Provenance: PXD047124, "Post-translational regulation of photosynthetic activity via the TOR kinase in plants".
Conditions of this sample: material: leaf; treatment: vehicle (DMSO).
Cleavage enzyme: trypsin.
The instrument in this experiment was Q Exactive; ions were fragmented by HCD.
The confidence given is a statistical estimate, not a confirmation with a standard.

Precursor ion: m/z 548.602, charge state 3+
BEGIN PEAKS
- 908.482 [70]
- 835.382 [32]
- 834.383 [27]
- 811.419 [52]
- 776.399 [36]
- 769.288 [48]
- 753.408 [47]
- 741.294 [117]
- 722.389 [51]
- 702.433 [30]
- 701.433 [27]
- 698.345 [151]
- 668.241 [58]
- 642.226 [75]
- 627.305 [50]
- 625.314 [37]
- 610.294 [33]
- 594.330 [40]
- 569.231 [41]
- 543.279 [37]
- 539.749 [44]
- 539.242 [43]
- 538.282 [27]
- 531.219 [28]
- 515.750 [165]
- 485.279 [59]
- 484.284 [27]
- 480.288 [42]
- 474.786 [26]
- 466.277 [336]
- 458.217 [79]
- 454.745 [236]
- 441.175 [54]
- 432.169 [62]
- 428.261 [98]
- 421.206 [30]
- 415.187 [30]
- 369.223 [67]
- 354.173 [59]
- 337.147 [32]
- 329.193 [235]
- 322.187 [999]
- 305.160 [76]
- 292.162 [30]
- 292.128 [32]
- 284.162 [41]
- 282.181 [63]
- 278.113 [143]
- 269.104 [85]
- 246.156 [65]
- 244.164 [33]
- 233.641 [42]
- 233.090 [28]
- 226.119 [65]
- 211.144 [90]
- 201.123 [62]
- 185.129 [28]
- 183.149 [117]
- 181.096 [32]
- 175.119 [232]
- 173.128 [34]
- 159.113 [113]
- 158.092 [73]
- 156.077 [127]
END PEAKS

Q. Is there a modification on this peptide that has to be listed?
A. No, none.

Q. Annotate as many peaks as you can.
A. 175.12 [y1], 369.22 [y3], 466.28 [y4], 233.64 [y4^2], 594.33 [y5], 722.39 [y6], 538.28 [y9^2], 278.11 [b2], 441.18 [b3], 569.23 [b4], 158.09 [y1-17], 292.16 [internal-PPP], 354.17 [internal-QPQ], 610.29 [internal-PQQQQ]

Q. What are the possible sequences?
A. YNYQPQQQQPPPR
Estimated confidence: secure, 99%